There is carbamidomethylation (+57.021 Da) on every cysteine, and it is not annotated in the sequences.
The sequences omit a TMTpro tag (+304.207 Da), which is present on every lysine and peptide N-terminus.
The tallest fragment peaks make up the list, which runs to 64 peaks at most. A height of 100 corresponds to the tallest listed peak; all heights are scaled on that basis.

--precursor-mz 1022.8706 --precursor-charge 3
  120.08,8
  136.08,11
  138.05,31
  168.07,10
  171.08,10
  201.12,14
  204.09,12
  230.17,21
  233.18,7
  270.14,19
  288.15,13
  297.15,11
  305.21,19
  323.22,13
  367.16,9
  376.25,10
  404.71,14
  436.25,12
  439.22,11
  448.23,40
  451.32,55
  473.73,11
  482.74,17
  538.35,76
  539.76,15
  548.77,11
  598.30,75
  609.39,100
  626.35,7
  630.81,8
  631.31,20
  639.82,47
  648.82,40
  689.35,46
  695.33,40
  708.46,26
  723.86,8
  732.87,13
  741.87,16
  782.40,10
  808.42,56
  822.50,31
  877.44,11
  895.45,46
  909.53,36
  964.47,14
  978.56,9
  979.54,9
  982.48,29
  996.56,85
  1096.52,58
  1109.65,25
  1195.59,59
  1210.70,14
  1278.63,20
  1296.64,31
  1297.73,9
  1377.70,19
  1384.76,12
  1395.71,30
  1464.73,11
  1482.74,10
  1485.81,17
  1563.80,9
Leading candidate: MSGDLSSNVTVSVTSSTISSNVASK
Assignment confidence: 99%
PTMs: only the fixed ones
Calculated mass: 3065.6048 Da
Error: -4.8 ppm
Matched intensity: 65%
Cleavages seen: 22 of 24
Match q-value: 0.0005
Source protein: Keratin, type II cytoskeletal 2 epidermal (KRT2, P35908)
Precursor neutral mass: 3065.590 Da
Peak annotations: y1+ 451.32, y2+ 538.35, y3+ 609.39, y4+ 708.46, y5+ 822.50, y6+ 909.53, y7+ 996.56, y8+ 1109.65, y9+ 1210.70, y10+ 1297.73, y11+ 1384.76, y12+ 1485.81, b1+ 436.25, b4+ 695.33, b5+ 808.42, b6+ 895.45, b7+ 982.48, b8+ 1096.52, b9+ 1195.59, b10+ 1296.64, b11+ 1395.71, b12+ 1482.74, y7-H2O+ 978.56, y7-NH3+ 979.54, b6-H2O+ 877.44, b7-H2O+ 964.47, b10-H2O+ 1278.63, b11-H2O+ 1377.70, b12-H2O+ 1464.73, b13-H2O+ 1563.80, internal LS 201.12, internal LSS-H2O 270.14, internal LSS 288.15, whole tag 305.21

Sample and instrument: Derived from Homo sapiens. Protein cleavage by trypsin. MS2 spectra: HCD, acquired on Orbitrap Exploris 480.